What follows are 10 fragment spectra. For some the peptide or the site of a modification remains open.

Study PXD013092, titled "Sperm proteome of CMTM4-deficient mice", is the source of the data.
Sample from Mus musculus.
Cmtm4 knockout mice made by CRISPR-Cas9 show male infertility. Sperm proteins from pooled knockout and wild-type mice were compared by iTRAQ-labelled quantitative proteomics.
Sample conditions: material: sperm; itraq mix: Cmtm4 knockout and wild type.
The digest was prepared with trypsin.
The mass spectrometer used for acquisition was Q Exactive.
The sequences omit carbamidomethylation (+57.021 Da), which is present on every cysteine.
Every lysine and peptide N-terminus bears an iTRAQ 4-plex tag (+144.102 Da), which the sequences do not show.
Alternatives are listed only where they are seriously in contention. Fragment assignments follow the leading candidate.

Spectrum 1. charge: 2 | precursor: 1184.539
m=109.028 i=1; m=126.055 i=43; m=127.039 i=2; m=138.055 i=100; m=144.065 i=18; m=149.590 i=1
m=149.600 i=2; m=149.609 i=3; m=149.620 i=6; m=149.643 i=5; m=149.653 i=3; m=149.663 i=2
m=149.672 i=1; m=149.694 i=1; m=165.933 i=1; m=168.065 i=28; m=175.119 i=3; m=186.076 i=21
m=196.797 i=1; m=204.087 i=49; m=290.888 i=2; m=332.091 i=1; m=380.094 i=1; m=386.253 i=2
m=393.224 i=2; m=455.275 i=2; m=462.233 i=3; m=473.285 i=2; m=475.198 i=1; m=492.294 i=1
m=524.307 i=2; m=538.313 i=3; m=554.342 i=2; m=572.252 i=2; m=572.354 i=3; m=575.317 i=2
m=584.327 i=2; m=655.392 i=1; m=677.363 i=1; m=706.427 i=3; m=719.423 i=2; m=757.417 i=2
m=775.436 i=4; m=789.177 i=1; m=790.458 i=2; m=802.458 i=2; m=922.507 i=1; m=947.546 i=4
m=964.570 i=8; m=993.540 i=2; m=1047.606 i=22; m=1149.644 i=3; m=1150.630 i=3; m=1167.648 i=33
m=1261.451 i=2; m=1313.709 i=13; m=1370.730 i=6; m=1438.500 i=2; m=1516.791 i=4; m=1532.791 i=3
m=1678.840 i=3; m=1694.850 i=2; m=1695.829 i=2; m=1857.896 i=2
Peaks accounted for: 138.055 HexNAc fragment, 204.087 HexNAc, 1167.648 Y1, 168.065 HexNAc-2H2O, 186.076 HexNAc-H2O, 144.065 HexNAc fragment, 1313.709 Y1+Fuc, 964.570 Y0, 1370.730 Y2, 1516.791 Y2+Fuc, 1532.791 Y3, 175.119 y1, 572.354 b4, 706.427 y6, 455.275 b3-H2O, 554.342 b4-H2O, 790.458 b6, 393.224 y3, 719.423 b5, 584.327 Y1(2+), 1694.850 Y4, 473.285 b3, 492.294 y4
Matches:
#1 N(HexNAc3Hex4Fuc1)ITVFAR: strong, 90%
Mods: an N-glycan of composition HexNAc3Hex4Fuc1 on N1
Molecular formula: C95[13C]3H162N15[15N]O50
Precursor neutral mass: 2367.063 Da

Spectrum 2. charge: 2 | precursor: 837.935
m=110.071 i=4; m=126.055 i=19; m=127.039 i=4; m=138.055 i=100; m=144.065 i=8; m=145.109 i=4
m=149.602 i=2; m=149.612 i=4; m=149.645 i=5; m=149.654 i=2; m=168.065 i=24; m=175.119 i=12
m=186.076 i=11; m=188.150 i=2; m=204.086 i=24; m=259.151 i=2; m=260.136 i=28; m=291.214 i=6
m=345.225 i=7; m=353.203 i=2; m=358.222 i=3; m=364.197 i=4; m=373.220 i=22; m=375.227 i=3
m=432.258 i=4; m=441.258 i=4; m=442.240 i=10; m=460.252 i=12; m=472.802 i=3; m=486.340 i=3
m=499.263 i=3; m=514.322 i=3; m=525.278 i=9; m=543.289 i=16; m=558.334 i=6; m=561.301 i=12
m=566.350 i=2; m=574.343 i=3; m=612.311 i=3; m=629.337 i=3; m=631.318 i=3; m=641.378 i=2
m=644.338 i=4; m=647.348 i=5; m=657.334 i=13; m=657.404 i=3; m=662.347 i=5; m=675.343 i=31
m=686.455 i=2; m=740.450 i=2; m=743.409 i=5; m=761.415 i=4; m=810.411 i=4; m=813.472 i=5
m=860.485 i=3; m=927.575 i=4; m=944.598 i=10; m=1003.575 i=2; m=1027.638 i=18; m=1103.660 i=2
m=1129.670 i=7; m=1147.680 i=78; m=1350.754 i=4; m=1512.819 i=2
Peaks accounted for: 138.055 HexNAc fragment, 1147.680 Y1, 168.065 HexNAc-2H2O, 204.086 HexNAc, 175.119 y1, 186.076 HexNAc-H2O, 442.240 b3-NH3, 944.598 Y0, 144.065 HexNAc fragment, 558.334 b4, 145.109 intact tag, 441.258 b3-H2O, 1350.754 Y2, 358.222 b2, 574.343 Y1(2+), 657.404 b5, 486.340 y4, 472.802 Y0(2+), 259.151 b1, 686.455 y6, 1512.819 Y3
Matches:
#1 N(HexNAc2Hex2)VTVVLR: strong, 90%
Mods: an N-glycan of composition HexNAc2Hex2 on N1
Molecular formula: C67[13C]3H123N14[15N]O31
Precursor neutral mass: 1673.855 Da

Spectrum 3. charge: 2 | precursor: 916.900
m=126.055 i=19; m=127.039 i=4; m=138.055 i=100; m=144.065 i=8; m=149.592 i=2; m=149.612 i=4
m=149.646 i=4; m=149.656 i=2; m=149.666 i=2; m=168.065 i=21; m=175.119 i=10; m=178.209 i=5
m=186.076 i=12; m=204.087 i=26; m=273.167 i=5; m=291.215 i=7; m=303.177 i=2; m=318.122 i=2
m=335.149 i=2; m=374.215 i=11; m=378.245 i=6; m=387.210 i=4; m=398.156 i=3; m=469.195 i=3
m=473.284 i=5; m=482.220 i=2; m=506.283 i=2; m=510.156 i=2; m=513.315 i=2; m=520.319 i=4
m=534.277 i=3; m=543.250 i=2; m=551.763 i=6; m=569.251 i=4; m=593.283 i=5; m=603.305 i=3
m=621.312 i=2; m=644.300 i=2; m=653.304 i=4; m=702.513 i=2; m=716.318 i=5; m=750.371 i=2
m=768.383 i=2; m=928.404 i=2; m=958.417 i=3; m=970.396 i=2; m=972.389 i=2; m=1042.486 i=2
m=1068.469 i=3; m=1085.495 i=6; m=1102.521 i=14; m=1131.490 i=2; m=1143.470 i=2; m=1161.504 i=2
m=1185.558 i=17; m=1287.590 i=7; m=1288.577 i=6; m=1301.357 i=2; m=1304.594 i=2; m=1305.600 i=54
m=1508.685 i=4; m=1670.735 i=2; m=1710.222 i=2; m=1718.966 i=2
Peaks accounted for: 138.055 HexNAc fragment, 1305.600 Y1, 204.087 HexNAc, 168.065 HexNAc-2H2O, 1102.521 Y0, 186.076 HexNAc-H2O, 175.119 y1, 144.065 HexNAc fragment, 551.763 Y0(2+), 273.167 b1, 716.318 y5, 387.210 b2, 569.251 y4, 653.304 Y1(2+), 1508.685 Y2, 534.277 b3, 603.305 b4-H2O, 335.149 y2, 928.404 b6, 506.283 a3, 482.220 y3, 318.122 y2-NH3, 750.371 b5-H2O, 768.383 b5, 621.312 b4, 1670.735 Y3
Matches:
#1 QN(HexNAc2Hex2)FSFCR: strong, 90%
Mods: an N-glycan of composition HexNAc2Hex2 on N2
Molecular formula: C73[13C]3H117N16[15N]O33S
Precursor neutral mass: 1831.785 Da

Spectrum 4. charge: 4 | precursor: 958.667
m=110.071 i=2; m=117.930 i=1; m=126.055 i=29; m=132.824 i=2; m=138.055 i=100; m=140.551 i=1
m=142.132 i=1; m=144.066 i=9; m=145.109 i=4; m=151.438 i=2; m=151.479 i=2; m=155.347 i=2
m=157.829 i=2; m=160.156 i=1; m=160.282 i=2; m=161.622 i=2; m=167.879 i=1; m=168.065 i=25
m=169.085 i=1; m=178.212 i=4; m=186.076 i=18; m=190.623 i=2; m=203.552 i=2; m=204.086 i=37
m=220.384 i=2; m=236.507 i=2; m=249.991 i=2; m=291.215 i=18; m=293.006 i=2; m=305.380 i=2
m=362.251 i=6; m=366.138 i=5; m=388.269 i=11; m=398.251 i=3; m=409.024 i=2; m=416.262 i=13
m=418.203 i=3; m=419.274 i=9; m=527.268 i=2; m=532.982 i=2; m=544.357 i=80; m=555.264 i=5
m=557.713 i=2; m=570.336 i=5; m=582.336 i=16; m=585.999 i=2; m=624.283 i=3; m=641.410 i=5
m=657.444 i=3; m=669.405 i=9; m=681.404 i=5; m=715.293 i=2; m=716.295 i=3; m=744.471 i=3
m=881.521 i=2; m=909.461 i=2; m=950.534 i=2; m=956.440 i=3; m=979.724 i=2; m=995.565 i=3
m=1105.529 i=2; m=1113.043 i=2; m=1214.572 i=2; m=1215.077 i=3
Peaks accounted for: 138.055 HexNAc fragment, 204.086 HexNAc, 168.065 HexNAc-2H2O, 291.215 y1, 186.076 HexNAc-H2O, 582.336 y4, 144.066 HexNAc fragment, 419.274 y3, 362.251 y2, 555.264 b4, 681.404 y5, 366.138 HexHexNAc, 145.109 intact tag, 1215.077 Y1(2+) M+1, 995.565 y8, 418.203 b3, 716.295 b11(2+), 956.440 b7, 1113.043 Y0(2+), 527.268 a4, 881.521 y7, 715.293 b5, 1214.572 Y1(2+), 110.071 imm. H
Matches:
#1 DGTHCLQCNNSLVYGAK carrying about 1607 Da of N-glycan of unsettled composition: strong, 90%
Precursor neutral mass: 3830.639 Da

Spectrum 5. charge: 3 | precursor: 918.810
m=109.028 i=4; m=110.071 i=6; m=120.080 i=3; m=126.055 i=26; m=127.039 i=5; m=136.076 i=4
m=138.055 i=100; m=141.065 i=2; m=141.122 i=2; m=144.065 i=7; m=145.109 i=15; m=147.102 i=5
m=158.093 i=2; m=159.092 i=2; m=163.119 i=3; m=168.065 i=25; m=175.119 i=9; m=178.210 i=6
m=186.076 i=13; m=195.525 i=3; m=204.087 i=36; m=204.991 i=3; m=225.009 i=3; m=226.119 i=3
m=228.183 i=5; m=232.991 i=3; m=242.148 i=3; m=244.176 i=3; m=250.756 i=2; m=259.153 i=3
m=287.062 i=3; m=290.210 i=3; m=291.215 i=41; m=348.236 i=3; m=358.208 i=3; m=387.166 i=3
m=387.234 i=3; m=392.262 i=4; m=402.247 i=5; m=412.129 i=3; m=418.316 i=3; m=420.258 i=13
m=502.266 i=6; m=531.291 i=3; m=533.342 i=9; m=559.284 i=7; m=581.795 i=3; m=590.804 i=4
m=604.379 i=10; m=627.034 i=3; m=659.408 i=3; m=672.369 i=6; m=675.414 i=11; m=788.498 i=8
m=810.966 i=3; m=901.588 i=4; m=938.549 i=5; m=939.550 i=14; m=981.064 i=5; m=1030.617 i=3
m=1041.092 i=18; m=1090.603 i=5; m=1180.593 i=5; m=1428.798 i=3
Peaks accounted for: 138.055 HexNAc fragment, 291.215 y1, 204.087 HexNAc, 168.065 HexNAc-2H2O, 1041.092 Y1(2+), 145.109 intact tag, 939.550 Y0(2+), 420.258 y2, 186.076 HexNAc-H2O, 675.414 y5, 604.379 y4, 533.342 y3, 788.498 y6, 144.065 HexNAc fragment, 402.247 y2-H2O, 1090.603 b7, 901.588 y7, 531.291 int. KEE, 259.153 b1, 1030.617 y8
Matches:
#1 NSTKEEILAALEK carrying about 876 Da of N-glycan of unsettled composition: strong, 90%
Precursor neutral mass: 2753.408 Da

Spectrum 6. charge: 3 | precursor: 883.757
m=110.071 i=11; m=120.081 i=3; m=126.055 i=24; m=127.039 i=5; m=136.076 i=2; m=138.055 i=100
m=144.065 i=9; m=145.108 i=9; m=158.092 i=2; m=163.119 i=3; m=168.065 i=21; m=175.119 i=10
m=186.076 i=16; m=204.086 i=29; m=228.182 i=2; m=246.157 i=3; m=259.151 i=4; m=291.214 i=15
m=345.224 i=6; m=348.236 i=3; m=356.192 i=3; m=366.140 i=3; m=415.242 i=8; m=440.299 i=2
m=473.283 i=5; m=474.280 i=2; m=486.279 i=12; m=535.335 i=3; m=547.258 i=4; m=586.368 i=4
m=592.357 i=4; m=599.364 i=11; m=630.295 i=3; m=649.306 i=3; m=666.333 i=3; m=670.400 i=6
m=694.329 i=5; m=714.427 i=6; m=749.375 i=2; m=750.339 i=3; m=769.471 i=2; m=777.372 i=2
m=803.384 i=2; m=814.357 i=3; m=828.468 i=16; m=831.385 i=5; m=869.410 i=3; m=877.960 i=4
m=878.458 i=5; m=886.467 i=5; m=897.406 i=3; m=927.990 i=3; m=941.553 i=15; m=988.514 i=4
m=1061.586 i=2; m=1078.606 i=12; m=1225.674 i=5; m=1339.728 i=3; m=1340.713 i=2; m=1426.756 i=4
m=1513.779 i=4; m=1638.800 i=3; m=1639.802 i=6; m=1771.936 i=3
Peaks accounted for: nothing assigned
Matches: unassigned
Precursor neutral mass: 2648.249 Da

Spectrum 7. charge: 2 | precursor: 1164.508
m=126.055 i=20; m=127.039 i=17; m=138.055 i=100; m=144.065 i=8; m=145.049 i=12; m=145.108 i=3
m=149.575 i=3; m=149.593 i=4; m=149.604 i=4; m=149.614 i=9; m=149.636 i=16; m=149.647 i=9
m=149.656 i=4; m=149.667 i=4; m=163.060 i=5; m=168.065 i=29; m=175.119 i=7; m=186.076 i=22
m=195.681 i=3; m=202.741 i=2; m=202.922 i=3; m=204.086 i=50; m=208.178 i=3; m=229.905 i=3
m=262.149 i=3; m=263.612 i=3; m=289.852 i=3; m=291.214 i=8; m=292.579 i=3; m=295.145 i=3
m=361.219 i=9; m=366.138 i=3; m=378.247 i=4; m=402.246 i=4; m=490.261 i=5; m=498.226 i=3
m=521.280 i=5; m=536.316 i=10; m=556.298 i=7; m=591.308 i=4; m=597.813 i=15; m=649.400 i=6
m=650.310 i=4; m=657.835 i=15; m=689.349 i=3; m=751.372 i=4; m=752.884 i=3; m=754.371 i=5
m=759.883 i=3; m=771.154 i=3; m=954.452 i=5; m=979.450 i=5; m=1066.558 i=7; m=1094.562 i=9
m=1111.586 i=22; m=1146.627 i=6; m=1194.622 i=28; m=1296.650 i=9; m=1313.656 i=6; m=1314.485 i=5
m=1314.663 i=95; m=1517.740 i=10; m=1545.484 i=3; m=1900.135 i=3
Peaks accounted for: 138.055 HexNAc fragment, 1314.663 Y1, 204.086 HexNAc, 168.065 HexNAc-2H2O, 1111.586 Y0, 186.076 HexNAc-H2O, 657.835 Y1(2+), 1517.740 Y2, 361.219 y3, 144.065 HexNAc fragment, 175.119 y1, 556.298 Y0(2+), 490.261 y4, 754.371 y6, 521.280 b3, 751.372 b5, 591.308 y5, 366.138 HexHexNAc, 262.149 y2, 145.108 intact tag
Matches:
#1 VN(HexNAc2Hex5)YTEVSR: strong, 90%
Mods: an N-glycan of composition HexNAc2Hex5 on N2
Molecular formula: C91[13C]3H154N15[15N]O51
Precursor neutral mass: 2327.001 Da

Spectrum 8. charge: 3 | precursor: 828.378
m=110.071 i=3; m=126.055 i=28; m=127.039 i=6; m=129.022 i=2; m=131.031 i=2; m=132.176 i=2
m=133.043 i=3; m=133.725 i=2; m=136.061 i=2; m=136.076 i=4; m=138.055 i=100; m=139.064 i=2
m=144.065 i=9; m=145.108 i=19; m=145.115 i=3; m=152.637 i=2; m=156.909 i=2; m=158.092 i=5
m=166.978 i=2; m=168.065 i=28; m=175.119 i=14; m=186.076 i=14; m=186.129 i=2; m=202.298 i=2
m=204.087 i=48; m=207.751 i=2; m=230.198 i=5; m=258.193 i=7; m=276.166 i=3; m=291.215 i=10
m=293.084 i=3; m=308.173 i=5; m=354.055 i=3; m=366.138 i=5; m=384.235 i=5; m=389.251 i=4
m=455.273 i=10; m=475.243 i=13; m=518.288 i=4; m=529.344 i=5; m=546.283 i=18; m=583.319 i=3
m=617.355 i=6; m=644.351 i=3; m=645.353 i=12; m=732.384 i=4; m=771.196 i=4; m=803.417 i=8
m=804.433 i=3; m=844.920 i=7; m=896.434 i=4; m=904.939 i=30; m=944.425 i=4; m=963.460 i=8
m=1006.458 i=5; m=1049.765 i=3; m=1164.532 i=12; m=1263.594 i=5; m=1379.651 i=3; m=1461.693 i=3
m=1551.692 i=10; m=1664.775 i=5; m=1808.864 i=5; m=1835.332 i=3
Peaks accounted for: nothing assigned
Matches: no peptide assigned
Precursor neutral mass: 2482.112 Da

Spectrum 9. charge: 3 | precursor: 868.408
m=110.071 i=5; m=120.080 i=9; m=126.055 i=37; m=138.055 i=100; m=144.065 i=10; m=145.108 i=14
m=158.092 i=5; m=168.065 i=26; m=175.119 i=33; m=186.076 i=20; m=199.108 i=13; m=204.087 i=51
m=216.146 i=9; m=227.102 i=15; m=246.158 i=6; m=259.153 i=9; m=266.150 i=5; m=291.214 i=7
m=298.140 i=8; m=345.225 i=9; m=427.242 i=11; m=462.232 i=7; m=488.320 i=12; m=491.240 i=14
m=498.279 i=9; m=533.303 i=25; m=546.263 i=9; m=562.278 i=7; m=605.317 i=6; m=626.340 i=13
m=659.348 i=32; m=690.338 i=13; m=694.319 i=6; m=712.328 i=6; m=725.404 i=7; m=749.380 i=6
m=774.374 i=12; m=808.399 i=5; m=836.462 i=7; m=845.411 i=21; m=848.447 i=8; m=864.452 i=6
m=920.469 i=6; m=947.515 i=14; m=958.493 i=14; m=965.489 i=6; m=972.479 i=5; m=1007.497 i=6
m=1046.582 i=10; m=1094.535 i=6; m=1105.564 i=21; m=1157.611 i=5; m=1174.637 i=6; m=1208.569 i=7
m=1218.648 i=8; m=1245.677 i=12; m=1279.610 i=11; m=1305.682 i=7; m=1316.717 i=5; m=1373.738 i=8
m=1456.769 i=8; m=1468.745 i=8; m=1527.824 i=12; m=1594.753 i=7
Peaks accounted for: nothing assigned
Matches: none found
Precursor neutral mass: 2602.202 Da

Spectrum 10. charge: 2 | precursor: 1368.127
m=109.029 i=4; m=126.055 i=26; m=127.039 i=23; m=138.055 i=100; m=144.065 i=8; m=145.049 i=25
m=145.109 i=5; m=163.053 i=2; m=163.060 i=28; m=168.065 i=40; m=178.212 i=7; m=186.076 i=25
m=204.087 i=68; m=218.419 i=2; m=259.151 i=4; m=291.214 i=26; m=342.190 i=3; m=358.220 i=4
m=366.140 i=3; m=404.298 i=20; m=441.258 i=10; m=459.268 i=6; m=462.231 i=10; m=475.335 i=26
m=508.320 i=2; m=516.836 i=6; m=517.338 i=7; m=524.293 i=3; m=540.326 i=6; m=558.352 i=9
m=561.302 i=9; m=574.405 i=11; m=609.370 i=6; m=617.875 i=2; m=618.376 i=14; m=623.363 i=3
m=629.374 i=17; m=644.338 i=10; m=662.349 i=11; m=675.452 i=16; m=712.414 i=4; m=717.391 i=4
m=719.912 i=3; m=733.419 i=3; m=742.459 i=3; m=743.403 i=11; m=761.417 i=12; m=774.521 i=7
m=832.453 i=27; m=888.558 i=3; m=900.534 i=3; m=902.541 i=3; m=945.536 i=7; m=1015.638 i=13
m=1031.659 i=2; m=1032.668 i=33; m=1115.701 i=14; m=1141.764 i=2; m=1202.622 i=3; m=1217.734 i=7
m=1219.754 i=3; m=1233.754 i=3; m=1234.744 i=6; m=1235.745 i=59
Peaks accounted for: 138.055 HexNAc fragment, 204.087 HexNAc, 1235.745 Y1, 168.065 HexNAc-2H2O, 1032.668 Y0, 475.335 y3, 291.214 y1, 186.076 HexNAc-H2O, 404.298 y2, 629.374 b5, 675.452 y5, 618.376 Y1(2+), 574.405 y4, 441.258 b3-H2O, 144.065 HexNAc fragment, 517.338 Y0(2+) M+1, 774.521 y6, 516.836 Y0(2+), 540.326 b4-H2O, 459.268 b3, 145.109 intact tag, 358.220 b2, 259.151 b1, 742.459 b6, 366.140 HexHexNAc, 719.912 Y2(2+)
Matches:
#1 N(HexNAc2Hex8)VTVALK: strong, 90%
Mods: an N-glycan of composition HexNAc2Hex8 on N1
Molecular formula: C105[13C]6H191N13[15N]2O62
Precursor neutral mass: 2734.239 Da